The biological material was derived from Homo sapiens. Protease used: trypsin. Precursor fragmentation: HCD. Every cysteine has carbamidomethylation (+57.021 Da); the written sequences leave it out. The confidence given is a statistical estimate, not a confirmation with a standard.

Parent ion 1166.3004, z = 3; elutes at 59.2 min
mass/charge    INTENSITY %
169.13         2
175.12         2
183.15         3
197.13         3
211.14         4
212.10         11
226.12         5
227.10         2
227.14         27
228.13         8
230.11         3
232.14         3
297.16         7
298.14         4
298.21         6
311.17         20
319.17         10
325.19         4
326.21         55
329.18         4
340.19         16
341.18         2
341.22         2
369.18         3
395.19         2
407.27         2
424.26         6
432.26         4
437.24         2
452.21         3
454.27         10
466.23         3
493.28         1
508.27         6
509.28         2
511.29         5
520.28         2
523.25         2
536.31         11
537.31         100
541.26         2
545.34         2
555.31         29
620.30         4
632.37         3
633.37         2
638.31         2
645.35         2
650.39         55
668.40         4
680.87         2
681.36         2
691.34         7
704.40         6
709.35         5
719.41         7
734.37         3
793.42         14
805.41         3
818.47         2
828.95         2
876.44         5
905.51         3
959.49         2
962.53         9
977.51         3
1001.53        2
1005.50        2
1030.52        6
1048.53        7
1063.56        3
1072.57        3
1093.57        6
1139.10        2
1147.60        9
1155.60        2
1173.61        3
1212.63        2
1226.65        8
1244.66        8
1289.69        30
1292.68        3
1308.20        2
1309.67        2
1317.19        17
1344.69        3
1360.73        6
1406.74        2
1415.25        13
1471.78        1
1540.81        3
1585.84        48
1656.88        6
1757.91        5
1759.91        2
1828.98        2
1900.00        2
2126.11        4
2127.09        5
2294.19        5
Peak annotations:
  175.12 y1 +R
  232.14 y2 +G
  319.17 y3 +S
  432.26 y4 +I
  545.34 y5 +L
  632.37 y6 +S
  719.41 y7 +S
  818.47 y8 +V
  905.51 y9 +S
  962.53 y10 +G
  1093.57 y11 +M
  1289.69 y13 +PV
  645.35 y13++
  1360.73 y14 +A
  680.87 y14++
  1585.84 y16 +PQ
  793.42 y16++
  1656.88 y17 +A
  828.95 y17++
  1757.91 y18 +T
  1828.98 y19 +A
  1900.00 y20 +A
  2126.11 y22 +PE
  1063.56 y22++
  2294.19 y24 +PA
  1147.60 y24++
  1317.19 y27++ +PLE
  1415.25 y29++ +PV
  1471.78 y30++ +L
  227.14 b2 +[Acetyl]-AI
  326.21 b3 +V
  454.27 b4 +Q
  555.31 b5 +T
  668.40 b6 +L
  1308.20 y27-H2O++
  1406.74 y29-NH3++
  437.24 b4-NH3
  537.31 b5-H2O
  650.39 b6-H2O
  298.21 a3
  169.13 int. PV-CO
  183.15 int. LP-CO
  197.13 int. PV
  211.14 int. LP
  212.10 int. QT-H2O
  226.12 int. PQ
  227.10 int. EP
  228.13 int. VQ
  230.11 int. QT
  297.16 int. APQ
  298.14 int. EPA
  311.17 int. VQT-H2O
  329.18 int. VQT
  340.19 int. PLE
  341.18 int. ATAP
  341.22 int. IVQ
  369.18 int. APEA
  395.19 int. EPAP
  407.27 int. LPVP
  466.23 int. PAPEA
  493.28 int. PQAPV
  536.31 int. PVPLE
  541.26 int. PEAATA
  633.37 int. PVPLEP
  681.36 y14++ iso1
Ranking:
  [Acetyl]-AIVQTLPVPLEPAPEAATAPQAPVMGSVSSLISGR - 0.99
Modified residues: acetylation on the N-terminus
Molecular formula: C155H258N40O49S
Precursor mass error: +4.2 ppm
Intensity explained: 83%
Backbone bonds with an ion: 26 of 34
Protein: Leucine zipper putative tumor suppressor 2 (LZTS2, Q9BRK4)
Order not shown by the fragments: A1-I2, P7-V8, P9-E11, P12-A13, P14-E15, P20-Q21, P23-V24